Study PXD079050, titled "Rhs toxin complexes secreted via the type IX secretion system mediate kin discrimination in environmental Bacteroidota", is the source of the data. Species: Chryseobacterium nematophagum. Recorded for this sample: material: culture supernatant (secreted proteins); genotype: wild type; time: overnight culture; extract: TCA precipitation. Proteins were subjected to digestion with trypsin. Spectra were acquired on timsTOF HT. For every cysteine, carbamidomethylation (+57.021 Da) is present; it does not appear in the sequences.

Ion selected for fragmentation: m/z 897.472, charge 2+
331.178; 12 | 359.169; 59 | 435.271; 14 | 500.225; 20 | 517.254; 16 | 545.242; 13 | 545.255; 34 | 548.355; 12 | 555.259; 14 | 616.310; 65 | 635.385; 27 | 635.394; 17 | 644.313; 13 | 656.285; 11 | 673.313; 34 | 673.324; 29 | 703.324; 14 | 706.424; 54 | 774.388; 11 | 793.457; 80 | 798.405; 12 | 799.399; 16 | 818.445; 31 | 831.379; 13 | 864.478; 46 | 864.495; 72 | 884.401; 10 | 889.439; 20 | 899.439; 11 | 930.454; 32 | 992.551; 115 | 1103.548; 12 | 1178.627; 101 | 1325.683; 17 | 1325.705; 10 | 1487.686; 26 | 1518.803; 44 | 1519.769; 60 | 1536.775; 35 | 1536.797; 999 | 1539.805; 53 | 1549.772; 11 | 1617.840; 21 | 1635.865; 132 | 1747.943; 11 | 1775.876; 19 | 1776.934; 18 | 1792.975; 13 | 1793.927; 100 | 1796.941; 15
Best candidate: SAVPNFWQASASLLFR, confident, 99%
Calculated mass: 1792.9261 Da
Matched intensity: 80%
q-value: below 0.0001
Precursor neutral mass: 1792.929 Da
Stretches of unproven order: S1-A2, P4-N5, L14-R16
Assigned peaks: internal PNF 359.17 | y3 435.27 | internal PNFW 545.26 | y4 548.36 | b6 616.31 | y5 635.39 | internal PNFWQ 673.31 | y6 706.42 | y7 793.46 | y14²⁺ 818.45 | y8 864.50 | b8 930.45 | y9 992.55 | y10 1178.63 | y11 1325.71 | y13-H2O 1518.80 | y13-NH3 1519.77 | y13 1536.80 | y14-H2O 1617.84 | y14 1635.87 | parent 1793.93